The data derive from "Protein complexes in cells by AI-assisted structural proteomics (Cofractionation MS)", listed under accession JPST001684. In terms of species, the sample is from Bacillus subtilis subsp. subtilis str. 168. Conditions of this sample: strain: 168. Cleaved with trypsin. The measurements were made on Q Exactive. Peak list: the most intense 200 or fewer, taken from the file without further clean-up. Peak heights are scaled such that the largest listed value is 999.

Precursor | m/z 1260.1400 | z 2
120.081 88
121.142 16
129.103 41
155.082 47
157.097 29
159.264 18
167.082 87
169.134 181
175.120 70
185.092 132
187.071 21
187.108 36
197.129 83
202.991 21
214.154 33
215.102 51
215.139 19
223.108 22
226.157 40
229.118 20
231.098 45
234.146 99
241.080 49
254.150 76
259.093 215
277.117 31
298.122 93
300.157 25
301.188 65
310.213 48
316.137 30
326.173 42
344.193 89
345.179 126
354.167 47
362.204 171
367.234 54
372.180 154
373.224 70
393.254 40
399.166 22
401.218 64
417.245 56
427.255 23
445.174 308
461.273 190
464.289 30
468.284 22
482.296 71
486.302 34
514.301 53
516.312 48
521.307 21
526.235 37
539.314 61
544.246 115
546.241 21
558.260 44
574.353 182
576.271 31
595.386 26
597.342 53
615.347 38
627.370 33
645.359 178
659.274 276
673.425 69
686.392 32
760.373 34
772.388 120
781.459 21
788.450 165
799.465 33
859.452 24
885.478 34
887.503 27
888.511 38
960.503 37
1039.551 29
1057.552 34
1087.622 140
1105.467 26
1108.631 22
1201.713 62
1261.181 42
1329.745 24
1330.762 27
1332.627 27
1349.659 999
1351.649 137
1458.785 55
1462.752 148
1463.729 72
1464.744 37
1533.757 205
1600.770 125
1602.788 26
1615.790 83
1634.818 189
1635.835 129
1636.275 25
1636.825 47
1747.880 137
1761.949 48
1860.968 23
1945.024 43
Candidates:
* EEIFGPVLTAIPYETVDEVIER (high, 90%)
PTMs: none
Formula: C115H179N25O38
Calculated monoisotopic mass: 2518.2843 Da
Error: -7.5 ppm
Explained intensity: 41%
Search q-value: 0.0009
Species: Bacillus subtilis
Observed mass: 2518.265 Da
Stretches of unproven order: F4-G5, P6-V7, P12-E14, I20-E21
Fragment annotation:
y1 175.120
y3 417.245
y4 516.312
y5 645.359
y6 760.373
y7 859.452
y8 960.503
y11 1349.659
y12 1462.752
y13 1533.757
y14 1634.818
y15 1747.880
b2 259.093
b3 372.180
b5 576.271
b7 772.388
b8 885.478
b10 1057.552
y11-NH3 1332.627
b2-H2O 241.080
b3-H2O 354.167
b5-H2O 558.260
b10-H2O 1039.551
a2 231.098
internal-GPV 254.150
internal-PVL 310.213
internal-GPVL 367.234
internal-FGPV 401.218
internal-PVLTA 482.296
immonium F 120.081